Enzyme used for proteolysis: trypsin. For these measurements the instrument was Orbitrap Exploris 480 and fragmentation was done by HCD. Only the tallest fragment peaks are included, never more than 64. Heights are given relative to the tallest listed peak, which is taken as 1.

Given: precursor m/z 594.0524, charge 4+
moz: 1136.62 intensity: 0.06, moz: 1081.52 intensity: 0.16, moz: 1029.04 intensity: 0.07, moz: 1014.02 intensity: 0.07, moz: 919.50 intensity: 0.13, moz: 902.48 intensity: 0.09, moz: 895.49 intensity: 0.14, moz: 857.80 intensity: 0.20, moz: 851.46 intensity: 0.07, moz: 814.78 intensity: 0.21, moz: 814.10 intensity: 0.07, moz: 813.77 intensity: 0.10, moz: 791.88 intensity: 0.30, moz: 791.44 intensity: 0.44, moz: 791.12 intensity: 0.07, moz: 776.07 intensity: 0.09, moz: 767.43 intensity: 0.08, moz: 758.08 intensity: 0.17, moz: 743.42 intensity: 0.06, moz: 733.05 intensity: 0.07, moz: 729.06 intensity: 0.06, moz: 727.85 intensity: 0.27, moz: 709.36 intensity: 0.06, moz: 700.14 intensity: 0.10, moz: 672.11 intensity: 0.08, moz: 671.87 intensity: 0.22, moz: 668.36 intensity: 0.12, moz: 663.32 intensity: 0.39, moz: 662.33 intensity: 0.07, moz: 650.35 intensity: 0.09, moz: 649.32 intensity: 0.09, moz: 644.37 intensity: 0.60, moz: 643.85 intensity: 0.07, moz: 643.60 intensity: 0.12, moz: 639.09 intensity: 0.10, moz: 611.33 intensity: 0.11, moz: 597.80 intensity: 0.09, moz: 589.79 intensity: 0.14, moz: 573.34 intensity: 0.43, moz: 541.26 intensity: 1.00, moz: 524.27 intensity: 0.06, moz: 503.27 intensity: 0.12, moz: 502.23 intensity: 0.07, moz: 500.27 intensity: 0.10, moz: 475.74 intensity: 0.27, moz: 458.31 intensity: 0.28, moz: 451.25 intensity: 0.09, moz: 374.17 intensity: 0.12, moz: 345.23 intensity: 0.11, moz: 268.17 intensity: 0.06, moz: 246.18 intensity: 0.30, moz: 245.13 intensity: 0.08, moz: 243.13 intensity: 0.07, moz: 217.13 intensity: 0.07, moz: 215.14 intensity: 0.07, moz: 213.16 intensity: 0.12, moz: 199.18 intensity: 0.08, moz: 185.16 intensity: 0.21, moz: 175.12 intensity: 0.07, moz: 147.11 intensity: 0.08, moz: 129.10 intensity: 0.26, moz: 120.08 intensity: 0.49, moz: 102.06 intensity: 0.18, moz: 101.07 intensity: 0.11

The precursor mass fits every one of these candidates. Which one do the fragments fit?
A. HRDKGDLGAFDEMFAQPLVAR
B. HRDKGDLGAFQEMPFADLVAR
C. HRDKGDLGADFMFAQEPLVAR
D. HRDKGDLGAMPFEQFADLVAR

Option D: HRDKGDLGAMPFEQFADLVAR.

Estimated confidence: almost certain
Peak identities:
| m/z | ion |
|---|---|
| 541.26 | b10++ |
| 644.37 | y6 |
| 120.08 | imm. F |
| 791.44 | y7 |
| 573.34 | y5 |
| 663.32 | b12++ |
| 791.88 | b14++ |
| 458.31 | y4 |
| 727.85 | b13++ |
| 475.74 | b9++ |
| 185.16 | LV-CO internal |
| 102.06 | imm. E |
| 1081.52 | b10 |
| 589.79 | b11++ |
| 919.50 | y8 |
| 374.17 | PFE internal |
| 213.16 | LV internal |
| 101.07 | imm. Q |
| 345.23 | y3 |
| 902.48 | y8-NH3 |
| 451.25 | y8-H2O++ |
| 245.13 | PF internal |
| 175.12 | y1 |
| 217.13 | PF-CO internal |
| 502.23 | PFEQ internal |